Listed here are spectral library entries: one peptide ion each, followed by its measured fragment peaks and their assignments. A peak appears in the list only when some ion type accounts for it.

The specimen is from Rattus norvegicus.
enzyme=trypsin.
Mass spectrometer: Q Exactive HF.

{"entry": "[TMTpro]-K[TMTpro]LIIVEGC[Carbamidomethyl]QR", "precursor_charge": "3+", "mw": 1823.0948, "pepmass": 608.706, "mzs": [175.12, 286.15, 305.21, 369.26, 425.80, 520.23, 649.27, 748.34, 861.42, 963.68, 974.51, 1076.77, 1087.59, 1175.84, 1304.88, 1824.10], "intensities": [51, 15, 34, 26, 36, 100, 28, 60, 85, 47, 55, 51, 87, 27, 21, 88], "assignment": ["y1", "y2-NH3", "cleaved tag", "b1^2", "b2^2", "y4", "y5", "y6", "y7", "b3", "y8", "b4", "y9", "b5", "b6", "precursor"]}
Posterior probability: 99%

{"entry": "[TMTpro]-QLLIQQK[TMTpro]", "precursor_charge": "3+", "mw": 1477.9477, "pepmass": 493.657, "mzs": [226.16, 242.15, 257.12, 305.21, 405.28, 433.27, 451.32, 518.36, 546.36, 561.37, 562.35, 579.38, 631.45, 659.44, 689.43, 690.41, 707.44, 744.53, 772.52, 820.52, 900.58], "intensities": [1, 5, 1, 7, 4, 55, 40, 10, 100, 7, 19, 27, 11, 91, 15, 21, 15, 2, 16, 5, 2], "assignment": ["y1^2", "internal IQ", "internal QQ", "cleaved tag", "a1", "b1", "y1", "a2", "b2", "y2-H2O", "y2-NH3", "y2", "a3", "b3", "y3-H2O", "y3-NH3", "y3", "a4", "b4", "y4", "b5"]}
Posterior probability: 90%
Lower-ranked matches: [TMTpro]-QLLLQQK[TMTpro] (prob. 10%)

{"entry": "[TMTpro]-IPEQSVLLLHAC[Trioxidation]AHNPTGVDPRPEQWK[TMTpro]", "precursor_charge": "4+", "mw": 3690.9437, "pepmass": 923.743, "mzs": [110.07, 305.21, 390.30, 418.30, 470.22, 772.45, 841.47, 859.48, 940.54, 958.55, 991.55, 1071.64, 1184.72, 1227.68, 1244.71, 1297.81, 1434.86, 1505.90, 1713.92, 1827.97, 1965.03, 1979.03, 2036.06, 2395.15, 2448.25, 3274.66, 3691.94], "intensities": [3, 2, 4, 16, 2, 2, 3, 3, 2, 5, 4, 7, 6, 2, 100, 5, 4, 9, 13, 6, 5, 4, 4, 2, 5, 2, 6], "assignment": ["imm H", "cleaved tag", "a1", "b1", "internal PTGVD", "b4", "b5-H2O", "b5", "b6-H2O", "b6", "y5", "b7", "b8", "y7-NH3", "y7", "b9", "b10", "b11", "y12", "y13", "y14", "b15", "y15", "y18", "b20", "y26", "precursor"]}
Posterior probability: 90%

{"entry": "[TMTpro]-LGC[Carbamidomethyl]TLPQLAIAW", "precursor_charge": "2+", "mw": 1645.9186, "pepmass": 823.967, "mzs": [205.10, 276.13, 339.20, 410.24, 418.30, 635.35, 718.39, 736.40, 821.49, 831.47, 849.48, 1074.59, 1187.68], "intensities": [6, 6, 17, 11, 5, 5, 8, 27, 12, 10, 100, 15, 12], "assignment": ["y1", "y2", "internal LPQ", "internal PQLA", "b1", "b3", "b4-H2O", "b4", "a5", "b5-H2O", "b5", "b7", "b8"]}
Posterior probability: 99%